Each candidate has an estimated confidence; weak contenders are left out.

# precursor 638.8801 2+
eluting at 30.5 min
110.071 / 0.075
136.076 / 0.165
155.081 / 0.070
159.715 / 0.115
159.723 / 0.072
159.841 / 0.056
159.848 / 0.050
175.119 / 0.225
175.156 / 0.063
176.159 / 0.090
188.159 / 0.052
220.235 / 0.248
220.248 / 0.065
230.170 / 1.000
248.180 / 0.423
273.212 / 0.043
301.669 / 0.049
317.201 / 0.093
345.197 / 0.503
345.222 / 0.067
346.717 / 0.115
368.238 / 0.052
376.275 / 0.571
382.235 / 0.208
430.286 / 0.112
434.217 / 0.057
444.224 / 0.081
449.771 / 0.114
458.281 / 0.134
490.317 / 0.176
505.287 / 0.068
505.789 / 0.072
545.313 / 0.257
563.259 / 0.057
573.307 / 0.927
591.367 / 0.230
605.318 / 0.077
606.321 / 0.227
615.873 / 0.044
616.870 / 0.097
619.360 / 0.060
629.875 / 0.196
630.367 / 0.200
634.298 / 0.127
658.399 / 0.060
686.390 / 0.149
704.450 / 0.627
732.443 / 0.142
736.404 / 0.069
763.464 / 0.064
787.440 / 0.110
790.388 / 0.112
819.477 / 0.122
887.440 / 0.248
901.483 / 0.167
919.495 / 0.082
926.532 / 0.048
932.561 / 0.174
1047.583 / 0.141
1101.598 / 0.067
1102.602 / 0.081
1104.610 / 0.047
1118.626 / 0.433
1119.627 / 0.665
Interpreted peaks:
376.28 y1+
490.32 y2+
591.37 y3+
704.45 y4+
819.48 y5+
932.56 y6+
345.20 b1+
458.28 b2+
573.31 b3+
686.39 b4+
787.44 b5+
901.48 b6+
317.20 a1+
430.29 a2+
545.31 a3+
658.40 a4+
629.88 prec-H2O++
630.37 prec-NH3++
230.17 intact tag
Leading candidate: [+229.1629]-DLDLTNK[+229.1629]
How sure: 0.99
Other candidates: none
Molecular formula: C50[13C]8H99N11[15N]2O18
Theoretical neutral mass: 1275.7440 Da
Taxon: Oceanidesulfovibrio marinus
Neutral mass: 1275.746 Da

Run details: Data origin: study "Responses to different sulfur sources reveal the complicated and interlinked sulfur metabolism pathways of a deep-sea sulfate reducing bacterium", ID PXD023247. The sample analysed here came from Oceanidesulfovibrio marinus. Sample details: run type: fraction series; strain: CS1; material: cells. Proteolytic enzyme: trypsin. Instrument: Q Exactive Plus (fragmentation by HCD).